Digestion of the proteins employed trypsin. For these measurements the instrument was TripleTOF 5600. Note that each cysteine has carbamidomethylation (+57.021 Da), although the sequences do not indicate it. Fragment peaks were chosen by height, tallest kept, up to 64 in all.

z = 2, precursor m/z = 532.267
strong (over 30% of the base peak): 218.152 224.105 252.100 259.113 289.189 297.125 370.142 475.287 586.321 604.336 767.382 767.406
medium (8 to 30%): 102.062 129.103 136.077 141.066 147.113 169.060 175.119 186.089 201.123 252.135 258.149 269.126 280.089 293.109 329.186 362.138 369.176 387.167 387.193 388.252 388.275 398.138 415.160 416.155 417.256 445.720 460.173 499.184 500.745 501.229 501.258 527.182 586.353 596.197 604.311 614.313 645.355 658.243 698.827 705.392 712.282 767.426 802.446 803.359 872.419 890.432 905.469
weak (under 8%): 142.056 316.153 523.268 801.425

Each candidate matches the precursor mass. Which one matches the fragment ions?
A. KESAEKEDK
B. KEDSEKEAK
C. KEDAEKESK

Option B. Matched b and y ions per candidate: 2 for A, 5 for B and 2 for C.

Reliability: probable
What each peak is:
129.103 y1-H2O
147.113 y1
201.123 y2-NH3
218.152 y2
258.149 b2
329.186 y3-H2O
387.193 int(EKE)
475.287 y4
523.268 precursor-H2O++
586.321 y5-H2O
604.336 y5